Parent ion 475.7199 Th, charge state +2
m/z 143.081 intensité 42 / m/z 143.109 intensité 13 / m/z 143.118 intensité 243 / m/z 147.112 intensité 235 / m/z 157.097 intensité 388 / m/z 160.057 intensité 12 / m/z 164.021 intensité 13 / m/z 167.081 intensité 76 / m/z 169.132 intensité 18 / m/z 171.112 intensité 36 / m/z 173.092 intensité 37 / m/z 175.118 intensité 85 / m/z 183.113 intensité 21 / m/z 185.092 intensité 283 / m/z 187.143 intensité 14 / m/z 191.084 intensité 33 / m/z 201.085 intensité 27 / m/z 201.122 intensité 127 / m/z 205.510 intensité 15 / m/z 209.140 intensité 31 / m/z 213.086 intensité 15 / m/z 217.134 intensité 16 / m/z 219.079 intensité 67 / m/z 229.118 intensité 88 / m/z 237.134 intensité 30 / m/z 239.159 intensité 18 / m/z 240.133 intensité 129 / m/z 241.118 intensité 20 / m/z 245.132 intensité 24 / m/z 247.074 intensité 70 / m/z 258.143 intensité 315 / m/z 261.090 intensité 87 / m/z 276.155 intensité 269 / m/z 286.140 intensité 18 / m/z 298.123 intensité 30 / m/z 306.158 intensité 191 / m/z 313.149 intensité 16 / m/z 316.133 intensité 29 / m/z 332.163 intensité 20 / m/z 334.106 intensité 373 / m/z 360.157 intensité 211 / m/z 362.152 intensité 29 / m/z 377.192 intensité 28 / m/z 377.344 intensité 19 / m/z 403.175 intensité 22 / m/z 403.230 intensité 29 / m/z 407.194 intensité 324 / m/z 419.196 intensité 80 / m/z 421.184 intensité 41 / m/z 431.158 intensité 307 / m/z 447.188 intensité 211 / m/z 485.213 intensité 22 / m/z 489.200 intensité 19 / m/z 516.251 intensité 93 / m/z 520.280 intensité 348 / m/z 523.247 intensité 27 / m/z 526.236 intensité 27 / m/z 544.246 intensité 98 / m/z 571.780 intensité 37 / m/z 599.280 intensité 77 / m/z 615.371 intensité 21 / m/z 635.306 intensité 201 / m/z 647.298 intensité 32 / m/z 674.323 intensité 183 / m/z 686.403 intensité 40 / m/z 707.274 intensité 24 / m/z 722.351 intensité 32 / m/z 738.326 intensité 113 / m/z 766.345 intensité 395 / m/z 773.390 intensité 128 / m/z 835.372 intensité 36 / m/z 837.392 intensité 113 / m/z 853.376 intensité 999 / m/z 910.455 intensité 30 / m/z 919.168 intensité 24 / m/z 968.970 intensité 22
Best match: PSMDLMEK
Confidence: 99%
Close rivals: nothing close
Calculated mass: 949.4249 Da
Error: +0.4 ppm
Backbone bonds with an ion: 7 of 7
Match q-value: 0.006
Protein match: McrA (mcrA, G3EKH7)
Position in protein: 41-48
Stretches of unproven order: none
Annotation: 147.112 = y1; 276.155 = y2; 407.194 = y3; 520.280 = y4; 635.306 = y5; 766.345 = y6; 853.376 = y7; 185.092 = b2; 316.133 = b3; 431.158 = b4; 544.246 = b5; 258.143 = y2-H2O; 835.372 = y7-H2O; 167.081 = b2-H2O; 298.123 = b3-H2O; 526.236 = b5-H2O; 157.097 = a2; 516.251 = a5; 191.084 = internal-SM-CO; 201.122 = internal-DL-CO; 217.134 = internal-LM-CO; 219.079 = internal-SM; 229.118 = internal-DL; 245.132 = internal-LM; 247.074 = internal-MD; 261.090 = internal-ME; 334.106 = internal-SMD; 360.157 = internal-MDL; 447.188 = internal-SMDL; 489.200 = internal-DLME

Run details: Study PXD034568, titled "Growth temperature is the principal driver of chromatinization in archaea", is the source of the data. Sample details: organism: Methanomassiliicoccus luminyensis; strain: DSM 25720; material: cells; extract: whole cell extract; time: 10 days growth. Proteolytic enzyme: trypsin. Data were collected with HCD fragmentation on Q Exactive.